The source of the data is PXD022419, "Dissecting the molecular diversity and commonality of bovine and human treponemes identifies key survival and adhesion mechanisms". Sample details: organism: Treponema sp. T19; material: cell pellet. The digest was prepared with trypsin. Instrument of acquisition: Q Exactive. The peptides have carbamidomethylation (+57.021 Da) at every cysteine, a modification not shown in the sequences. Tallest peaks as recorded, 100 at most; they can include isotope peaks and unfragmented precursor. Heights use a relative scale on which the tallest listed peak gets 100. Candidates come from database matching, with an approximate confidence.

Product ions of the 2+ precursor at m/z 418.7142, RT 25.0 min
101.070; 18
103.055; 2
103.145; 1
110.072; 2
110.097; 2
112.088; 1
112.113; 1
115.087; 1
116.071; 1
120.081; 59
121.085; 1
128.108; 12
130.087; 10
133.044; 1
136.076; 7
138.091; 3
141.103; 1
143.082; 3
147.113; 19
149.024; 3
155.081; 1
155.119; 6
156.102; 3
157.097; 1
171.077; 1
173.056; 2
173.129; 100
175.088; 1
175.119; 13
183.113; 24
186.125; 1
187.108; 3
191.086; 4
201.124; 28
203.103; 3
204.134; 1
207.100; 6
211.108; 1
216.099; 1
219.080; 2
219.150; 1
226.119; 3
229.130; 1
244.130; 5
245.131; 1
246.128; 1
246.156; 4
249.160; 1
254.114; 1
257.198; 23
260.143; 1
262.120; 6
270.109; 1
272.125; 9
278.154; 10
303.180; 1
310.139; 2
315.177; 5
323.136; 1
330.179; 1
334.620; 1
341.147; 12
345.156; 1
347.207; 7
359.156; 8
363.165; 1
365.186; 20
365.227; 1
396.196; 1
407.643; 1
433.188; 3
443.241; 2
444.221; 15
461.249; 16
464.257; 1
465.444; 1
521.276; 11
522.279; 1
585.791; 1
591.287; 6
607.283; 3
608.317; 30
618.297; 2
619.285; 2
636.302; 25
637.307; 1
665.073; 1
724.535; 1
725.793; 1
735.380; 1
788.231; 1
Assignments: y1 147.113, y2 278.154, y3 365.186, y4 464.257, y5 521.276, y6 636.302, y7 735.380, b2 201.124, y1-NH3 130.087, y2-H2O 260.143, y6-H2O 618.297, y6-NH3^2+ 310.139, b2-H2O 183.113, a2 173.129, int(GV) 157.097, int(DG) 173.056, int(VS) 187.108, int(SM-CO) 191.086, int(SM) 219.080, int(GVS-H2O) 226.119, int(GVS) 244.130, int(VDG) 272.125, int(DGVS) 359.156, int(GVS) isotope 245.131, y5 isotope 522.279, y6 isotope 637.307
Leading candidate: TVDGVSMK [99%]
Modifications: none
Formula: C34H61N9O13S
Calculated mass: 835.4110 Da
Share of listed intensity explained: 49%
Backbone bonds with an ion: 7 of 7
Stretches of unproven order: none